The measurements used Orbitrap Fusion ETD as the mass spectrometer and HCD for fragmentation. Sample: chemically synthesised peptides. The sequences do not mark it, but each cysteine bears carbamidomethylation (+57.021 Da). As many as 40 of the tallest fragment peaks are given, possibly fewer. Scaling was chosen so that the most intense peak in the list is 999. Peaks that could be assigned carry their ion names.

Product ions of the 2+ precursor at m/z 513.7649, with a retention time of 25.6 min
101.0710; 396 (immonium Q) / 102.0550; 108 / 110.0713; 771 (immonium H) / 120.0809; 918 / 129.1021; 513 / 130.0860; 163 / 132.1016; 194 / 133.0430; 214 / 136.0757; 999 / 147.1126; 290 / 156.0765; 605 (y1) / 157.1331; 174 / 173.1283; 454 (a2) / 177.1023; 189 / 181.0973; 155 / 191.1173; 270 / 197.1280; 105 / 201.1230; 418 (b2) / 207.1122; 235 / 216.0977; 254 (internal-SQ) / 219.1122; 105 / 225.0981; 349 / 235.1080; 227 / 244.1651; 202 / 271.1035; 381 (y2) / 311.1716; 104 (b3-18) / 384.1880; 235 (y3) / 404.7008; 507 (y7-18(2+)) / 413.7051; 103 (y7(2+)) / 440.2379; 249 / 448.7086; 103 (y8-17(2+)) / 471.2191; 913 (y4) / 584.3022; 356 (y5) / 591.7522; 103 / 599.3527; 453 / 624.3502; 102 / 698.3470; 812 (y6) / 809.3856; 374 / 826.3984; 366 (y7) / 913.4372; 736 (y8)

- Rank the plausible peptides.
  LSQNLSLDH
Certainty: secure

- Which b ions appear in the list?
  b2.

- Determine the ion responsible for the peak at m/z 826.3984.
  m/z 826.3984 is assigned as y7, that is, the last 7 residues (QNLSLDH), charge 1+.

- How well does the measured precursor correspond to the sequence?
  theoretical_mz=513.7644; error=+1.0 ppm.

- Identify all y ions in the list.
  y1, y2, y3, y4, y5, y6, y7 and y8.